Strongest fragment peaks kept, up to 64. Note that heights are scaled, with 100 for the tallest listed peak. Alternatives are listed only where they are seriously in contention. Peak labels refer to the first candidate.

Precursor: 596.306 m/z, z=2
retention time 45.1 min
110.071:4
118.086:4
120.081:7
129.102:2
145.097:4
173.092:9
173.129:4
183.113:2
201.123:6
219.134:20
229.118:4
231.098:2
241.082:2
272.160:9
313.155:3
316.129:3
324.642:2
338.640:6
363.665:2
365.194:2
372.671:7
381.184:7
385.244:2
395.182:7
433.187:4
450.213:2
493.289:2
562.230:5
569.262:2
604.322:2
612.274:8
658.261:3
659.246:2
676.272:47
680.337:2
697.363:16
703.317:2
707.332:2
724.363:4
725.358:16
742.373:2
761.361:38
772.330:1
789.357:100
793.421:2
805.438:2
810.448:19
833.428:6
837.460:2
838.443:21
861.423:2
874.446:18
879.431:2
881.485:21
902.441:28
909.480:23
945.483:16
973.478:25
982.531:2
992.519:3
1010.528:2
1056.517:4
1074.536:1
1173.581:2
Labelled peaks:
y1: 118.086
y2: 219.134
b3: 433.187
b4: 562.230
b5: 676.272
b5 2+: 338.640
b6: 789.357
b6 2+: 395.182
b7: 902.441
b8: 973.478
y2-H2O: 201.123
y3-H2O: 272.160
y4-H2O: 385.244
b5-CH4SO: 612.274
b5-H2O: 658.261
b5-NH3: 659.246
b6-CH4SO: 725.358
b6-NH3: 772.330
b7-CH4SO: 838.443
b8-CH4SO: 909.480
b9-CH4SO: 1010.528
b9-H2O: 1056.517
a6: 761.361
a7: 874.446
a8: 945.483
int. AT-CO: 145.097
int. AT: 173.092
Candidates, best first: {"REM(+15.99)ENIIATV": 0.99}
Modified residues: oxidation on M3 | Chemical formula: C49H86N14O18S | Monoisotopic mass: 1190.5965 Da | Intensity explained: 74% | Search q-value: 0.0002 | Protein: Activating signal cointegrator 1 complex subunit 3 (ASCC3, Q8N3C0) | Protein positions: 1594-1603 | Observed mass: 1190.597 Da
Further peaks fit a co-eluting peptide: EEQKNLHFF, 2+, precursor 596.29. Ions: y2 313.155, y3 450.213, b6 742.373, y6 805.438, b7 879.431

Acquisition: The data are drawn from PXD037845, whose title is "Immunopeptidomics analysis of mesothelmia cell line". Sampled organism(s): Homo sapiens. The peptides went into the measurement without being digested by a protease. Mass spectrometer used: Orbitrap Fusion.